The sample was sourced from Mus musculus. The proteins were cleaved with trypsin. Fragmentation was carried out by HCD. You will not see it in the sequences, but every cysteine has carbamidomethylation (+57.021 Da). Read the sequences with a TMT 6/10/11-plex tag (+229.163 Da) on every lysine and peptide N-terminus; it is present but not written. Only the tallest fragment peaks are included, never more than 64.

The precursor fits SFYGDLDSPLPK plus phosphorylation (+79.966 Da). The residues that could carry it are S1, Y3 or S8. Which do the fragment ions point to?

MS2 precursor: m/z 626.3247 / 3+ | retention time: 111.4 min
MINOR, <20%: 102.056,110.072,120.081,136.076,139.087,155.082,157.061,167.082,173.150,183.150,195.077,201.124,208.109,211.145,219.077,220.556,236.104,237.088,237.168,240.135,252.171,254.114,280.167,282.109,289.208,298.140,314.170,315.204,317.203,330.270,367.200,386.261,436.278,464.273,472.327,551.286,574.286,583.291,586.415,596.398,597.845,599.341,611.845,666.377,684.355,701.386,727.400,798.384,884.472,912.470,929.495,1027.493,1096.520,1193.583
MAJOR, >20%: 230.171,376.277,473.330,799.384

For b4 at 684.355, b5 at 799.384 and b6 at 912.470, S8 gives a match and placement on Y3 gives none. Putting the modification on S8 matches b2 at 464.273, b5 at 799.384 and b6 at 912.470; putting it on S1 does not. It sits on S8: SFYGDLDS(ph)PLPK.

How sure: firm
Peak labels:
- 376.277: y1 +K
- 473.330: y2 +P
- 237.168: y2^2+
- 586.415: y3 +L
- 317.203: b1 +S
- 464.273: b2 +F
- 684.355: b4 +YG
- 799.384: b5 +D
- 912.470: b6 +L
- 1027.493: b7 +D
- 1096.520: b8-98
- 289.208: a1
- 436.278: a2
- 599.341: a3
- 884.472: a6
- 183.150: int. PL-28
- 211.145: int. PL
- 120.081: Imm-F
- 136.076: Imm-Y
- 230.171: cleaved tag